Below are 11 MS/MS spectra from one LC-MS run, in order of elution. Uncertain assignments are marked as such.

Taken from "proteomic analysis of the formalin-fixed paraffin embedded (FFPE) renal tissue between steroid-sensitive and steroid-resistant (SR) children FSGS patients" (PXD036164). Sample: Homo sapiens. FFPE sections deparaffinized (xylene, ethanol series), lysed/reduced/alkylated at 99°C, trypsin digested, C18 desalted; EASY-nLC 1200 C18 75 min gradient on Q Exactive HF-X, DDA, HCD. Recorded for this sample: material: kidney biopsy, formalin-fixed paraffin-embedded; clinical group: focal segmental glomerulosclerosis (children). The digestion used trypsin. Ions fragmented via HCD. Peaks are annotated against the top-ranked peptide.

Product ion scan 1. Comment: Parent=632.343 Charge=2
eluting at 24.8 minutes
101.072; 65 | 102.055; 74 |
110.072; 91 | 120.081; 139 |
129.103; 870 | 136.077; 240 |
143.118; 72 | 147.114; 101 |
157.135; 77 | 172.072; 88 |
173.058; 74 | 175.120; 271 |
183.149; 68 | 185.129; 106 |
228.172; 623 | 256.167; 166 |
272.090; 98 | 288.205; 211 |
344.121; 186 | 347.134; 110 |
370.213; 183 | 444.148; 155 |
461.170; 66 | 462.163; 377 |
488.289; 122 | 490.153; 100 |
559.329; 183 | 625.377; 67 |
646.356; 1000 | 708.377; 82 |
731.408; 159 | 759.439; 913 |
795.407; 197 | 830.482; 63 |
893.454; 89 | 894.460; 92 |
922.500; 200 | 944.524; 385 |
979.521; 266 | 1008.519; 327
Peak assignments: y1 (175.120), y6 (708.377), y7 (795.407), y9 (1008.519), b2 (256.167), b3 (370.213), y7-CH4SO (731.408), y8-CH4SO (830.482), y9-CH4SO (944.524), a1 (129.103), a2 (228.172)
Leading candidate: [Carbamidomethyl]-VVNVSSIM[Oxidation]SVR (confidence 50%)

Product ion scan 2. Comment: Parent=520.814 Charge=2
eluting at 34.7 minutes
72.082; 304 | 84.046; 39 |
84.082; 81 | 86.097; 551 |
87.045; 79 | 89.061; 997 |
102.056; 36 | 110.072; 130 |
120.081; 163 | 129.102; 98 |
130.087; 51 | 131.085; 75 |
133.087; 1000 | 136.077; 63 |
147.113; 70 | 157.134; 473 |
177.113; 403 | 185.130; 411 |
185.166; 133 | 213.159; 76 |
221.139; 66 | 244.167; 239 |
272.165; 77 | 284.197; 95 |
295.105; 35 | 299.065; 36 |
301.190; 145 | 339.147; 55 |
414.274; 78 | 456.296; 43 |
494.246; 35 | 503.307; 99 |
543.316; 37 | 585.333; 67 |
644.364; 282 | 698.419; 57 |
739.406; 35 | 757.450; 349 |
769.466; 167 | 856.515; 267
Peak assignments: none
Leading candidate: unidentified

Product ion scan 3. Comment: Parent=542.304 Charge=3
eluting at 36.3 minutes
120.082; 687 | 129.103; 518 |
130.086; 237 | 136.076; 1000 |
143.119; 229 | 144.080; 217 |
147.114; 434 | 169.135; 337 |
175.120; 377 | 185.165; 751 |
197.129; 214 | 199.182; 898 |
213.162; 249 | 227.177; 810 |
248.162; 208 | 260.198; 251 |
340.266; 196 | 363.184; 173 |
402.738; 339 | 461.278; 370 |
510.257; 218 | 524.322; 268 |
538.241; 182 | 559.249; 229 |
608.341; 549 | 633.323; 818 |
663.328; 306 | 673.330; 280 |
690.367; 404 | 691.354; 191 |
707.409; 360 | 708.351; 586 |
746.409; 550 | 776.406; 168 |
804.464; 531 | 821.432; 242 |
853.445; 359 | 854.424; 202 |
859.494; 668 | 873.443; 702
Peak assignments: y1 (147.114), y4 (461.278), y5 (608.341), y6 (707.409), y7 (804.464), y7 2+ (402.738), b5 (538.241), b7 (708.351), b8 (821.432), b13 2+ (690.367), y1-H2O (129.103), y1-NH3 (130.086), b6-H2O (633.323), imm. F (120.082)
Leading candidate: GGQTH[Carbamidomethyl]LGLPVFNTVK (confidence 45%); else [Carbamidomethyl]-GGQTHLGLPVFNTVK (confidence 25%)
These differ only in where the modification sits.

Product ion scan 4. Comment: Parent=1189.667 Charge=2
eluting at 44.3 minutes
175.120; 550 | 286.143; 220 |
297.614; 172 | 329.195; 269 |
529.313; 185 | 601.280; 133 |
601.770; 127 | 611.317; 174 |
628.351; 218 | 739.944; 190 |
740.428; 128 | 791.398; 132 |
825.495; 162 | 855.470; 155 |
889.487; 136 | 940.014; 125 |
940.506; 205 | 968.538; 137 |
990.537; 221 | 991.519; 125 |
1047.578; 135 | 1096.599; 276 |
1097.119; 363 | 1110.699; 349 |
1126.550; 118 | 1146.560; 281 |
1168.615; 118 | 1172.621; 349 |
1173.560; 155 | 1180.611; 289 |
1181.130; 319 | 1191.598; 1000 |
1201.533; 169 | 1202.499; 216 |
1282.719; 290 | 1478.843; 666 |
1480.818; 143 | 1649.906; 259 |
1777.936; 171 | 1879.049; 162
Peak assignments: y1 (175.120), y3 (329.195), y5 (529.313), y10 (1110.699), y14 (1478.843), y14 2+ (739.944), y16 (1649.906), y18 2+ (889.487), y19 (1879.049), y19 2+ (940.014), y20 2+ (990.537), b3 (286.143), prec-NH3 2+ (1181.130)
Leading candidate: ADVLTTGAGNPVGDK[Methyl]LNVITVGPR (confidence 35%)

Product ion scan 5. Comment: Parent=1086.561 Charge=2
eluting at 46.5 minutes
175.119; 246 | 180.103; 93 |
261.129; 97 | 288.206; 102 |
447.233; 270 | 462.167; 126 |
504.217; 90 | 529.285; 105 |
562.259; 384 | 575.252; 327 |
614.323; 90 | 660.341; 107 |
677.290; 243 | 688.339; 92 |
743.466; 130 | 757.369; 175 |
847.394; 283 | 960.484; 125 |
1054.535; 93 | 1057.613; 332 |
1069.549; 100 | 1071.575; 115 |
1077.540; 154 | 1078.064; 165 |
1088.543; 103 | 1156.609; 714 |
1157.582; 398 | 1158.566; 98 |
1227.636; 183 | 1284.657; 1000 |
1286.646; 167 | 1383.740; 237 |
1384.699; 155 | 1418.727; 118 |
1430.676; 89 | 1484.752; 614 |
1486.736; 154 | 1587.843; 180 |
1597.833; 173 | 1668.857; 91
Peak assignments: y1 (175.119), y5 (447.233), y6 (562.259), y7 (677.290), y9 (847.394), y10 (960.484), y12 (1156.609), y13 (1227.636), y13 2+ (614.323), y14 (1284.657), y15 (1383.740), y16 (1484.752), y17 (1597.833), b2 (261.129), b4 (504.217), b5 (575.252), b6 (688.339), a6 (660.341), prec-H2O 2+ (1077.540), internal M[Oxidation]DQA (462.167)
Leading candidate: IM[Oxidation]DQAITVGAPVIGLN[Deamidated]DSGGAR (confidence 99%)
Molecular formula: C91H154N26O33S
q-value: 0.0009
Order taken from the database: I1-M2, D3-Q4, P11-V12, G14-L15, S18-A21

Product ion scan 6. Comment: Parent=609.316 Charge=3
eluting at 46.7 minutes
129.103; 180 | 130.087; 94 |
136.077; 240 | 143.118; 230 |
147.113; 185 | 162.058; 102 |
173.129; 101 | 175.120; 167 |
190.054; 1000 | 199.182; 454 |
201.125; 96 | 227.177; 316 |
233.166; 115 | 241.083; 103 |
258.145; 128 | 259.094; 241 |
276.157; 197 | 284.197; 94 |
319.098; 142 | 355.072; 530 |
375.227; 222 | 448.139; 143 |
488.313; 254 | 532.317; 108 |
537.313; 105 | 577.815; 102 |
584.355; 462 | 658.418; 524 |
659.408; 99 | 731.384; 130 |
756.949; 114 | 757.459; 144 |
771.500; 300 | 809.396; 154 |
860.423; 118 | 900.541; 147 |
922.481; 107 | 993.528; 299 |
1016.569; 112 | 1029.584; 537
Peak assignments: y1 (175.120), y5 (584.355), y6 (731.384), y7 (860.423), b2 (227.177), a2 (199.182), imm. Y (136.077)
Leading candidate: LLFSDVYQEM[Oxidation]PAQLR (confidence 90%)
Molecular formula: C82H128N20O25S
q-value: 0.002
Order taken from the database: F3-Q8, P11-L14

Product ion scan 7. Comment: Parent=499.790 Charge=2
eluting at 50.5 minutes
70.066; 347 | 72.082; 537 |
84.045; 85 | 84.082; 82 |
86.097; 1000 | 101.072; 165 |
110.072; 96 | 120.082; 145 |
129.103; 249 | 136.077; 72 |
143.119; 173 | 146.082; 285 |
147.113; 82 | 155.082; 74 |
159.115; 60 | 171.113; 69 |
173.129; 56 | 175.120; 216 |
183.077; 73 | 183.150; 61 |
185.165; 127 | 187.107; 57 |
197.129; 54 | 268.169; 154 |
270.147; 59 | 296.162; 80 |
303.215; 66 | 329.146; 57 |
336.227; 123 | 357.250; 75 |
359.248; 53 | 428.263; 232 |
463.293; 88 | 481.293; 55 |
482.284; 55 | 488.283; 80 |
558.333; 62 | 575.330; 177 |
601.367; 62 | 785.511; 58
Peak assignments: y1 (175.120), y4 (488.283), y5 (601.367), b2 (270.147), imm. E-H2O (84.045), imm. L/I (86.097), imm. Q (101.072)
Leading candidate: [Formyl]-LQQLEALR (confidence 70%)

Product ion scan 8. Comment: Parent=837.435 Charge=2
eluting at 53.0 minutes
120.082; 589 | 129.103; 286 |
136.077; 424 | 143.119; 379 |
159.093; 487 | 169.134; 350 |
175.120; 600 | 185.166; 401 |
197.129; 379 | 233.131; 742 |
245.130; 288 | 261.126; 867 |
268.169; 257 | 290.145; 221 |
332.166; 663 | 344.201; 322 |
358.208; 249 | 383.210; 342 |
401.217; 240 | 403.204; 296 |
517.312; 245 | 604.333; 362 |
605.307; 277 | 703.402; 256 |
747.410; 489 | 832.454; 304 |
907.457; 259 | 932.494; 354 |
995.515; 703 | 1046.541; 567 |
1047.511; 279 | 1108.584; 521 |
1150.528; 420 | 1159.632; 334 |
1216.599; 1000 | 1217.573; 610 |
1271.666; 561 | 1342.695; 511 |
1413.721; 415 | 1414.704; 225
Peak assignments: y5 (604.333), y6 (703.402), y7 (832.454), y8 (995.515), y9 (1108.584), y10 (1271.666), y11 (1342.695), y12 (1413.721), b2 (261.126), b3 (332.166), b4 (403.204), b2-CH4SO (197.129), b3-CH4SO (268.169), b8-CH4SO (907.457), a2 (233.131), imm. Y (136.077)
Leading candidate: M[Oxidation]LAAYLYEVSQLK[Methyl]D (confidence 65%); else M[Oxidation]LAAYLYEVSQLKD[Methyl] (confidence 20%)
These differ only in where the modification sits.

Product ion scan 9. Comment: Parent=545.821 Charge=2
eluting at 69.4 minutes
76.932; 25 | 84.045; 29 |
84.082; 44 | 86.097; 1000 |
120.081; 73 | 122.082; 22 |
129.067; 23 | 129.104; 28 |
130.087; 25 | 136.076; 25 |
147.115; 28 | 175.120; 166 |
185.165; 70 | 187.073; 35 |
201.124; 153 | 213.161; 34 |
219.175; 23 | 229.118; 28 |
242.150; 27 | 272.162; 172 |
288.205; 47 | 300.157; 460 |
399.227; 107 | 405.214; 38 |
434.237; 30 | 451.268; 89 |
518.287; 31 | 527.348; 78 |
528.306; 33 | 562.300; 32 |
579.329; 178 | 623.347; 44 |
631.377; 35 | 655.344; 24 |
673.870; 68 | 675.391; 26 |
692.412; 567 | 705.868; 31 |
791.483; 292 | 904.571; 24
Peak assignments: y1 (175.120), y2 (288.205), y3 (451.268), y4 (579.329), y5 (692.412), y6 (791.483), y7 (904.571), b2 (187.073), b3 (300.157), b4 (399.227), y4-NH3 (562.300), y5-NH3 (675.391), b6-NH3 (623.347), a3 (272.162), internal LV-CO (185.165), internal LV (213.161), internal LQ (242.150), internal LQY (405.214), imm. Q-NH3 (84.045), imm. L/I (86.097), imm. Y (136.076)
Leading candidate: [Formyl]-SALVLQYLR (confidence 90%)
Molecular formula: C50H83N13O14
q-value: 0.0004
Order taken from the database: S1-A2

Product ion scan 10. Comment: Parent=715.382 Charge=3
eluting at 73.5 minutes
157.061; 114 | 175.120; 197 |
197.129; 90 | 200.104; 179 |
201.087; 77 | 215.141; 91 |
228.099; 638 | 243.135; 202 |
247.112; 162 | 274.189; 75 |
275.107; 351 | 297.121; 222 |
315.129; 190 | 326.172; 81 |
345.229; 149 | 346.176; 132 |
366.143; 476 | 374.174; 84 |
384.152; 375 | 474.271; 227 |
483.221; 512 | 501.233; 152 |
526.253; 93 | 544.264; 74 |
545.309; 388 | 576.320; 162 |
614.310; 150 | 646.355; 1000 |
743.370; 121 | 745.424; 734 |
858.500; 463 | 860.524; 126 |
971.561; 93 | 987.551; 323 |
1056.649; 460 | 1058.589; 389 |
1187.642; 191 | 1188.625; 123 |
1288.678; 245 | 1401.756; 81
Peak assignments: y1 (175.120), y2 (274.189), y3 (345.229), y4 (474.271), y5 (545.309), y6 (646.355), y7 (745.424), y8 (858.500), y9 (987.551), y10 (1058.589), y11 (1187.642), y12 (1288.678), y13 (1401.756), b2 (157.061), b3 (228.099), b4 (315.129), b6 (501.233), b7 (614.310), b8 (743.370), b4-H2O (297.121), b5-H2O (384.152), b6-H2O (483.221), a3 (200.104), internal LT-H2O (197.129), internal EA (201.087), internal LT (215.141), internal LE (243.135)
Leading candidate: [Formyl]-GAASSVLELTEAELVTAEAVR (confidence 90%)
Molecular formula: C91H154N24O35
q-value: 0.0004
Order taken from the database: G1-A2, S5-V6

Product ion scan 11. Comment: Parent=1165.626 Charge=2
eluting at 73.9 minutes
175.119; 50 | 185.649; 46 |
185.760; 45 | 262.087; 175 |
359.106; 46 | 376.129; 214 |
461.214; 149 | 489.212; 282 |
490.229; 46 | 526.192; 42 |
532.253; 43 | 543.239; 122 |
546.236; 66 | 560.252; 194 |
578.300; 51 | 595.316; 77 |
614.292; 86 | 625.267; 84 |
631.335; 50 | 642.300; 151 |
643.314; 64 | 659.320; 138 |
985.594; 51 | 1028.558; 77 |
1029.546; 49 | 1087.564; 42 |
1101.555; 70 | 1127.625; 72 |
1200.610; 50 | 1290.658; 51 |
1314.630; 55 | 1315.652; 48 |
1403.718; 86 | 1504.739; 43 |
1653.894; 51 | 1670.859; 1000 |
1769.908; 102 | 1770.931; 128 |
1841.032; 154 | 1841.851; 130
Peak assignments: y9 (1028.558), y11 (1290.658), y12 (1403.718), y17 (1841.032), b2 (262.087), b3 (376.129), b4 (489.212), b5 (560.252), b6 (659.320), y15-NH3 (1653.894), b3-NH3 (359.106), b6-CH4SO (595.316), b6-NH3 (642.300), a5 (532.253)
Leading candidate: M[Oxidation]NNIAVPAVIFDSVEELNPLK as its M+1 isotope (confidence 90%)
Molecular formula: C104H169N25O33S
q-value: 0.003
Order taken from the database: M1-N2, P7-V9, F11-D12, S13-K21